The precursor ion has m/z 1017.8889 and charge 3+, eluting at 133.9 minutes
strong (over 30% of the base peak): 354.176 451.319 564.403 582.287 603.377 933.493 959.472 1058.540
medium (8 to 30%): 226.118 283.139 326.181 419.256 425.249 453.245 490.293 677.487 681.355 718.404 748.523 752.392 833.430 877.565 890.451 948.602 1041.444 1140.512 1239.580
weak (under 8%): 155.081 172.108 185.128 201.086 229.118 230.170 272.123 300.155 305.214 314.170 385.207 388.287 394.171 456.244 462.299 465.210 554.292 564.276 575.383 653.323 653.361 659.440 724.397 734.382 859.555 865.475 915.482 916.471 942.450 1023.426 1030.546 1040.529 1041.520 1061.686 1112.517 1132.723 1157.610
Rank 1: (+304.21)-NAIDDGC(+47.98)VVPGAGAVEVALAEALIK(+304.21) (90%)
Theoretical neutral mass: 3050.6455 Da; Mass error: -0.2 ppm; Intensity explained: 56%; Protein: T-complex protein 1 subunit zeta (Cct6a, P80317); Protein positions: 400-424; Neutral mass: 3050.645 Da; Order not fixed by the main ion series: P10-V17
What each peak is:
451.319,y1
564.403,y2
677.487,y3
748.523,y4
877.565,y5
948.602,y6
1061.686,y7
1132.723,y8
419.256,b1
490.293,b2
603.377,b3
718.404,b4
833.430,b5
890.451,b6
1041.444,b7
1140.512,b8
1239.580,b9
859.555,y5-H2O
1023.426,b7-H2O
462.299,a2
575.383,a3
1112.517,a8
155.081,int. PG
185.128,int. AI
201.086,int. AE
226.118,int. PGA
229.118,int. ID
272.123,int. AEA
283.139,int. PGAG
300.155,int. AID
314.170,int. LAE
354.176,int. PGAGA
385.207,int. ALAE
453.245,int. PGAGAV
305.214,tag ion

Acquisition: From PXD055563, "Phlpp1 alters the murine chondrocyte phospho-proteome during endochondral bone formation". organism=Mus musculus. Experimental condition: material: chondrocytes; extract: total protein (unenriched); fraction: 01. The protein sample was treated with trypsin for digestion. Acquisition was done on Orbitrap Fusion Lumos.